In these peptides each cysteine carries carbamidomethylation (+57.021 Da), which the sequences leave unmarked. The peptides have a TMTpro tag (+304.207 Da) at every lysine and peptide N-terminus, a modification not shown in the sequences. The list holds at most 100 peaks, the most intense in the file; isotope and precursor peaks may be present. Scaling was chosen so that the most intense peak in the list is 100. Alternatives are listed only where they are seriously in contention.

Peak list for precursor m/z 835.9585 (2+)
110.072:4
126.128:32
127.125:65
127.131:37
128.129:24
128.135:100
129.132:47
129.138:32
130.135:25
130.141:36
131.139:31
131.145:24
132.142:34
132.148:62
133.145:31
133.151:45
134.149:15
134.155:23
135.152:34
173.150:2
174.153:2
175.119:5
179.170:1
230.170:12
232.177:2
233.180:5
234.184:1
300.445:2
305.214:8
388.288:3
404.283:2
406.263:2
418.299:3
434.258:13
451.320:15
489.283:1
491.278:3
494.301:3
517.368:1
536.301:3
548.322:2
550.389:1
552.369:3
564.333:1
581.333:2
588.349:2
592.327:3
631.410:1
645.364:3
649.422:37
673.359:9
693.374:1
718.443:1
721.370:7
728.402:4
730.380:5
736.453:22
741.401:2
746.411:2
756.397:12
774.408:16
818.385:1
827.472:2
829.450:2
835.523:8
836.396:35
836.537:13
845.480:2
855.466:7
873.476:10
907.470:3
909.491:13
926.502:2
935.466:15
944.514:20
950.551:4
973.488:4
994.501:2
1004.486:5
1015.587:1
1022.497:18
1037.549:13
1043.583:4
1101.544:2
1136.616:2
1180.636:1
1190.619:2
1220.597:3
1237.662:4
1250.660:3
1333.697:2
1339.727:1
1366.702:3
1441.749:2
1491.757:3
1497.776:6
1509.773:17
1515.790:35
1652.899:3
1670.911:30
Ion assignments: y1 451.320; y2 552.369; y3 649.422; y4 736.453; y6 950.551; y8 1180.636; y9 1237.662; b1 434.258; b2 491.278; b3 592.327; b4 721.370; b6 935.466; b7 1022.497; b9 1220.597; y3-H2O 631.410; y4-H2O 718.443; b5-H2O 818.385; b7-H2O 1004.486; b8-H2O 1101.544; a1 406.263; a3 564.333; a4 693.374; a6 907.470; a7 994.501; precursor 1670.911; cleaved tag 305.214; reporter ion 126.128; reporter ion 127.125; reporter ion 127.131; reporter ion 128.129; reporter ion 128.135; reporter ion 129.132; reporter ion 129.138; reporter ion 130.135; reporter ion 130.141; reporter ion 131.139; reporter ion 131.145; reporter ion 132.142; reporter ion 132.148; reporter ion 133.145; reporter ion 133.151; reporter ion 134.149; reporter ion 134.155; reporter ion 135.152
Best candidate: EGTEDVSPTK (99%)
Mods: only the fixed ones
Calculated mass: 1669.9020 Da
Precursor mass error: +0.3 ppm
Matched intensity: 73%
Cleavages seen: 8 of 9
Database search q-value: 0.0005
Protein match: Triadin (TRDN, Q13061)
Residues: 672-681
Taxon: Homo sapiens
Measured neutral mass: 1669.902 Da
Order not shown by the fragments: D5-V6

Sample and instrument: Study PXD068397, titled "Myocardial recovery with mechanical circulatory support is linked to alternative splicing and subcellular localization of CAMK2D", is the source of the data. The sample analysed here came from Homo sapiens. The proteins had been digested by trypsin. Instrument = Q Exactive HF-X. These are deconvoluted peaks, so an ion of higher charge, the precursor included, can appear at its 1+ m/z.